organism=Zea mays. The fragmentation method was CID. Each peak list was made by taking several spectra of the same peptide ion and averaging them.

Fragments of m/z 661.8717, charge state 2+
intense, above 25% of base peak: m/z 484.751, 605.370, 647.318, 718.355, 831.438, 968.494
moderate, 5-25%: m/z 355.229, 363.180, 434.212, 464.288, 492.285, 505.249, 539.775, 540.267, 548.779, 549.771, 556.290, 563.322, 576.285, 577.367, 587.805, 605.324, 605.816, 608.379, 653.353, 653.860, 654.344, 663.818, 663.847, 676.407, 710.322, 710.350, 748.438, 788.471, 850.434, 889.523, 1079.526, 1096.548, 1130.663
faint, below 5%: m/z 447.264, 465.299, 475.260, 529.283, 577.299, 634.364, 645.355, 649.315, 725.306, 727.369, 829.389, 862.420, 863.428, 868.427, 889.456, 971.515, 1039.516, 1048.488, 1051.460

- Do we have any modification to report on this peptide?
  Nope.

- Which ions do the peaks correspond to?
  363.180 y3
434.212 y4
505.249 y5
576.285 y6
647.318 y7
718.355 y8
831.438 y9
968.494 y10
484.751 y10(2+)
1096.548 y11
548.779 y11(2+)
605.324 y12(2+)
355.229 b3
492.285 b4
605.370 b5
676.407 b6
889.523 b9
1079.526 y11-NH3
540.267 y11-NH3(2+)
475.260 b4-NH3
464.288 a4
577.367 a5
653.353 precursor-NH3(2+)
465.299 a4 13C
605.816 y12(2+) 13C
653.860 precursor-NH3(2+) 13C

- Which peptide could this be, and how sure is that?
  1. ILQHLAAAAAMGR	99%

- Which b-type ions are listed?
  b3, b4, b5, b6 and b9.

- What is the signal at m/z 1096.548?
  Ion: y11. m/z: 1096.548. Corresponds to the last 11 residues (QHLAAAAAMGR), charge 1+.

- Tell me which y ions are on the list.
  y3, y4, y5, y6, y7, y8, y9, y10, y11 and y12.